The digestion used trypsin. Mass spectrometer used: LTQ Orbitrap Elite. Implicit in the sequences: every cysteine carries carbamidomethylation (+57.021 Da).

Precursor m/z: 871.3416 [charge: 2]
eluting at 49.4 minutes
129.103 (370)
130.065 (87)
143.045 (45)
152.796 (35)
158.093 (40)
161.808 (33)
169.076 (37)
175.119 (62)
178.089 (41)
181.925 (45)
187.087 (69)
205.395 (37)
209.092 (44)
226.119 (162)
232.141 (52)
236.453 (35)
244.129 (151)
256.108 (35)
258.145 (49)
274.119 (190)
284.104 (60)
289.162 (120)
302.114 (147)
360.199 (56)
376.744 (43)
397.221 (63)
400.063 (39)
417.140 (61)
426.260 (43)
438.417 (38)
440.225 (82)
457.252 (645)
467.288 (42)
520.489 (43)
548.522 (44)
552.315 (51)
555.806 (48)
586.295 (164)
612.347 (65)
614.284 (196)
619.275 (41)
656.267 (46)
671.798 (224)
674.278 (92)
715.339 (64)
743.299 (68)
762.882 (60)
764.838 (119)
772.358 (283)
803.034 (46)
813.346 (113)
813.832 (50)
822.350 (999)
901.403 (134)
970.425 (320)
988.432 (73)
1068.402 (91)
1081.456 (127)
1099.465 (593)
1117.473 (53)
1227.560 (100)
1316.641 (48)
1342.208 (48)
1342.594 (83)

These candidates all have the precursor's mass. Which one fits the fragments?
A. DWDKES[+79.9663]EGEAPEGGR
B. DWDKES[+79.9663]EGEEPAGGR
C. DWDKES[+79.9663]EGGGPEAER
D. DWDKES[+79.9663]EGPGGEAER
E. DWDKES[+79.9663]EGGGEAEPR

The answer is B. Match counts for b and y ions: 12 for A, 14 for B, 9 for C, 9 for D and 9 for E.

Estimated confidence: 99%
Ion assignments: 175.119 [y(1)], 232.141 [y(2)], 289.162 [y(3)], 360.199 [y(4)], 457.252 [y(5)], 586.295 [y(6)], 715.339 [y(7)], 772.358 [y(8)], 901.403 [y(9)], 1068.402 [y(10)], 813.832 [y(14)(2+)], 302.114 [b(2)], 417.140 [b(3)], 674.278 [b(5)], 158.093 [y(1)-17], 440.225 [y(5)-17], 970.425 [y(10)-98], 1099.465 [y(11)-98], 1227.560 [y(12)-98], 614.284 [y(12)-98(2+)], 1342.594 [y(13)-98], 671.798 [y(13)-98(2+)], 764.838 [y(14)-98(2+)], 284.104 [b(2)-18], 656.267 [b(5)-18], 743.299 [b(6)-98], 274.119 [a(2)], 822.350 [parent-98(2+)], 226.119 [internal PAG], 244.129 [internal DK], 258.145 [internal KE]